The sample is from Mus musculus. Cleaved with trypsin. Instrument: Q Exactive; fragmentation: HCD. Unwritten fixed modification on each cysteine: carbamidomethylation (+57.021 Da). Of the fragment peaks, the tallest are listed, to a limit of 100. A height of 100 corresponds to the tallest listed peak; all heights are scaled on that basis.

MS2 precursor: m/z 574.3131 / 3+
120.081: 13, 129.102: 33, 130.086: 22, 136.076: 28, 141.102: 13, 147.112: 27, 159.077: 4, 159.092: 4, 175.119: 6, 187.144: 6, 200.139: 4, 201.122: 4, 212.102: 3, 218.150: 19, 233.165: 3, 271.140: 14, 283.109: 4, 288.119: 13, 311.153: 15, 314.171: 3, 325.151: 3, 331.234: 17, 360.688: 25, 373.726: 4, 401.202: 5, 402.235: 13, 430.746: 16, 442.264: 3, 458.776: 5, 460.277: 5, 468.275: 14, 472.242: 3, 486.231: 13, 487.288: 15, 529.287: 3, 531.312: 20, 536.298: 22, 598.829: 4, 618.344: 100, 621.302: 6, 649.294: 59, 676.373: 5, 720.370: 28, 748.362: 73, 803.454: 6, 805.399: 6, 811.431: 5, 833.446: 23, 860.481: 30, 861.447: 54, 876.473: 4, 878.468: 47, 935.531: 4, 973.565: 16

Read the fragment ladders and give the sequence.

The precursor, m/z 574.3131 with charge state 3+, has neutral mass 1719.917 Da.

y series read C-terminus first; origin at water plus a proton (19.018):
y1 147.112: +128.094 = K
y2 218.150: +71.038 = A
y3 331.234: +113.084 = L/I
y4 460.277: +129.043 = E
y5 531.312: +71.035 = A
y6 618.344: +87.032 = S
y(n) 860.481: +242.137 = a gap (could be E + L/I, or K + N, in either order)
y(n) 973.565: +113.084 = L/I
From the last y ion to the intact peptide (MH+): 747.36 = a gap (residues unknown)

Starting from a proton (1.007), the b series reads from the N-terminus:
b(n) 486.231: +485.224 = a gap (residues unknown)
b(n) 649.294: +163.063 = Y
b(n) 748.362: +99.068 = V
b(n) 861.447: +113.085 = L/I

These singly charged ions give only part of the sequence: [485.224]YVL[242.137]SAELAK. L = Leu or Ile.

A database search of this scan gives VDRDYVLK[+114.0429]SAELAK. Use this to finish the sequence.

485.224: VDRD, 485.223 by calculation
242.137: K[+114.0429], 242.138 by calculation
The whole peptide comes to 1719.916 Da, against 1719.917 measured.

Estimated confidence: 99%
Assignments:
147.112: y1
218.150: y2
331.234: y3
460.277: y4
531.312: y5
618.344: y6
860.481: y7
430.746: y7++
973.565: y8
487.288: y8++
811.431: y13++
486.231: b4
649.294: b5
325.151: b5++
748.362: b6
861.447: b7
129.102: y1-H2O
130.086: y1-NH3
200.139: y2-H2O
201.122: y2-NH3
442.264: y4-H2O
621.302: a5
720.370: a6
833.446: a7
159.077: int. SA
288.119: int. SAE
314.171: int. AEL
401.202: int. SAEL
136.076: imm(Y)